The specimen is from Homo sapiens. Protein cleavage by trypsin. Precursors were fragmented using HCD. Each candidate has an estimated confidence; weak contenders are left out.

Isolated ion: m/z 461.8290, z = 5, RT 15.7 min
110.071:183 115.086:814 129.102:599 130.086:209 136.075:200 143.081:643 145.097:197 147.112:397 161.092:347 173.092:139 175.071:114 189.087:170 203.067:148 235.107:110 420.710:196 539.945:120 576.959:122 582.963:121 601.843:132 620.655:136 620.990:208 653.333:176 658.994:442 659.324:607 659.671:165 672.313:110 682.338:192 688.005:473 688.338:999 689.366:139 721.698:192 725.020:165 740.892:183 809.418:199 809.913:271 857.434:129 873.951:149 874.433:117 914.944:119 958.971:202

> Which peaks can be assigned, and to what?
mz,ion
110.07,imm(H)
115.09,a2
129.10,y1-H2O
130.09,y1-NH3
136.08,imm(Y)
143.08,b2
145.10,int AT-CO
147.11,y1
161.09,int TS-CO
173.09,int AT
175.07,int SD-CO
189.09,int TS
203.07,int SD
539.95,y12 3+
582.96,y13 3+
601.84,y9 2+
620.66,y14 3+
620.99,y14 3+ 13C
658.99,y15 3+
659.32,y15 3+ 13C
688.01,y16 3+
688.34,y16 3+ 13C
721.70,y17 3+
740.89,y11 2+
809.42,y12 2+
809.91,y12 2+ 13C
873.95,y13 2+

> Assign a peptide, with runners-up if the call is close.
1) AATSDLEHYDKTRHEEFKK (firm)

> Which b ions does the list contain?
b2.